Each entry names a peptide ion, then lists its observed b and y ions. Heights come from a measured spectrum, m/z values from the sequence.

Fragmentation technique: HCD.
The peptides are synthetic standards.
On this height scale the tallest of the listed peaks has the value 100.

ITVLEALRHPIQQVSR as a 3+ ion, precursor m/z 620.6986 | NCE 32
175.12 3 y1
215.14 19 b2
414.24 7 y7²⁺
489.28 2 y4
560.82 6 y9²⁺
617.34 13 y5
652.88 33 y11²⁺
717.40 68 y12²⁺
730.42 3 y6
773.94 100 y13²⁺
823.48 97 y14²⁺
827.47 14 y7
874.00 79 y15²⁺
964.53 3 y8
1033.62 7 b9

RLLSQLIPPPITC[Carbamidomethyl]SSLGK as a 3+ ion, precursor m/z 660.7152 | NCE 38
147.11 19 y1
204.13 18 y2
270.19 2 b2
317.22 5 y3
383.28 4 b3
404.25 3 y4
470.31 4 b4
481.75 16 y9²⁺
491.28 7 y5
530.28 69 y10²⁺
578.81 13 y11²⁺
598.37 71 b5
651.31 10 y6
711.45 100 b6
752.36 26 y7
824.54 57 b7
865.44 7 y8
962.50 54 y9
1059.55 36 y10
1156.60 32 y11

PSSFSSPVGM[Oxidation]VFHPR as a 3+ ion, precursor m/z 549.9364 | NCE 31
175.12 33 y1
185.09 58 b2
205.12 7 y3²⁺
272.12 19 b3
272.17 97 y2
278.65 11 y4²⁺
328.19 7 y5²⁺
401.71 11 y6²⁺
409.23 52 y3
419.19 14 b4
430.22 36 y7²⁺
528.28 100 y9²⁺
556.30 84 y4
571.79 30 y10²⁺
593.26 33 b6
615.31 23 y11²⁺
655.37 42 y5
688.84 19 y12²⁺
732.36 32 y13²⁺
775.87 36 y14²⁺
802.40 15 y6
846.40 13 b9
859.42 75 y7
958.49 13 y8
993.43 6 b10
1055.55 38 y9

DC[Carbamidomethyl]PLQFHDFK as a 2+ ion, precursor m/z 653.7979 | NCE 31
147.11 9 y1
276.06 38 b2
294.18 29 y2
373.12 5 b3
409.21 10 y3
449.70 1 b7²⁺
467.74 4 y7²⁺
486.20 3 b4
516.27 50 y8²⁺
546.27 19 y4
596.28 8 y9²⁺
614.26 2 b5
693.34 28 y5
761.33 2 b6
821.39 25 y6
898.39 3 b7
934.48 20 y7
1031.53 100 y8
1160.48 1 b9

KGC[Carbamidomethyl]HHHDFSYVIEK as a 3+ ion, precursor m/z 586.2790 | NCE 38
147.11 100 y1
186.12 6 b2
276.16 63 y2
346.15 7 b3
379.17 13 b6²⁺
389.24 38 y3
436.68 48 b7²⁺
483.21 36 b4
488.31 14 y4
510.22 32 b8²⁺
553.73 73 b9²⁺
569.28 15 y9²⁺
620.27 53 b5
635.26 95 b10²⁺
637.81 3 y10²⁺
651.37 7 y5
684.80 49 b11²⁺
706.34 3 y11²⁺
738.40 12 y6
741.34 7 b12²⁺
757.33 12 b6
814.87 6 y13²⁺
872.36 11 b7
885.47 14 y7
1000.50 14 y8
1019.43 6 b8
1106.46 5 b9
1137.56 8 y9
1269.52 10 b10
1368.59 8 b11

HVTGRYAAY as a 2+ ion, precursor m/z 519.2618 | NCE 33
182.08 17 y1
237.13 35 b2
253.12 2 y2
338.18 1 b3
357.69 1 b6²⁺
393.21 5 b7²⁺
428.72 8 b8²⁺
551.30 1 b5
643.32 1 y5
700.34 7 y6
801.39 100 y7
856.44 4 b8
900.46 46 y8

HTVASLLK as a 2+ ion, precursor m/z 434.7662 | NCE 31
147.11 100 y1
239.11 43 b2
260.20 30 y2
338.18 8 b3
409.22 14 b4
496.25 21 b5
531.35 11 y5
609.34 26 b6
630.42 19 y6
722.42 10 b7
731.47 37 y7